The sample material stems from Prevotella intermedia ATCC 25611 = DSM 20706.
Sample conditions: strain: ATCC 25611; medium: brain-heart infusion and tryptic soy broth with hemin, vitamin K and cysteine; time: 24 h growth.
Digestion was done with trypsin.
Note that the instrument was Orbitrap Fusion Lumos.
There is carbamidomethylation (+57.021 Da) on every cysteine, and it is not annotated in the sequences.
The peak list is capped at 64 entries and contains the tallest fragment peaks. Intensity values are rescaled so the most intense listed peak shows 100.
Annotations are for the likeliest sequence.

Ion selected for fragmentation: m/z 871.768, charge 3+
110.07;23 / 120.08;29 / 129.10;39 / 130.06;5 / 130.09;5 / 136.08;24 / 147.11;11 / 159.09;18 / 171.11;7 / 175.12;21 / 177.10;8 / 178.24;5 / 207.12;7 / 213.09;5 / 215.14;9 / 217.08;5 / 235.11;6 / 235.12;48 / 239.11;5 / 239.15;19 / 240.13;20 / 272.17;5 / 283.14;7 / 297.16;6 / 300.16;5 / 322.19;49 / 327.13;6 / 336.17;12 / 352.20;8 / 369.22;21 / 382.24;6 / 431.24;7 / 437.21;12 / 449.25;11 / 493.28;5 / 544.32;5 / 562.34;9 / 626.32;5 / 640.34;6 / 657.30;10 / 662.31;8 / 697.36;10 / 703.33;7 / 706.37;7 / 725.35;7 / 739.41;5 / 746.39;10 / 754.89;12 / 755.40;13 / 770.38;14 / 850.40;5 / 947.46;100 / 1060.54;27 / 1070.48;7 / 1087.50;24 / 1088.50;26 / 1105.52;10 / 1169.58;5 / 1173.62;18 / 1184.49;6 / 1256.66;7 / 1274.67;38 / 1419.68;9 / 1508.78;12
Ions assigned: [(175.12, "y1"), (322.19, "y2"), (437.21, "y3"), (850.40, "y7"), (947.46, "y8"), (1060.54, "y9"), (1173.62, "y10"), (1274.67, "y11"), (706.37, "y12++"), (1508.78, "y13"), (754.89, "y13++"), (1105.52, "b10"), (1256.66, "y11-H2O"), (697.36, "y12-H2O++"), (746.39, "y13-NH3++"), (239.15, "b2-H2O"), (240.13, "b2-NH3"), (120.08, "b2-H2O++"), (297.16, "b3-NH3"), (1087.50, "b10-H2O"), (1088.50, "b10-NH3"), (171.11, "int GL"), (207.12, "int PH-CO"), (213.09, "int DP"), (215.14, "int TL"), (217.08, "int TD"), (235.12, "int PH"), (239.11, "int HT"), (300.16, "int GLE"), (336.17, "int PHT"), (352.20, "int HTL"), (449.25, "int PHTL"), (562.34, "int PHTLL"), (110.07, "imm(H)"), (755.40, "y13++ isotope")]
Match: QKGLEFTDADPHTLLPNALDDFR
Match confidence: firm, 99%
Runners-up: nothing close
PTMs: none
Calculated mass: 2612.2871 Da
Backbone bonds with an ion: 10 of 22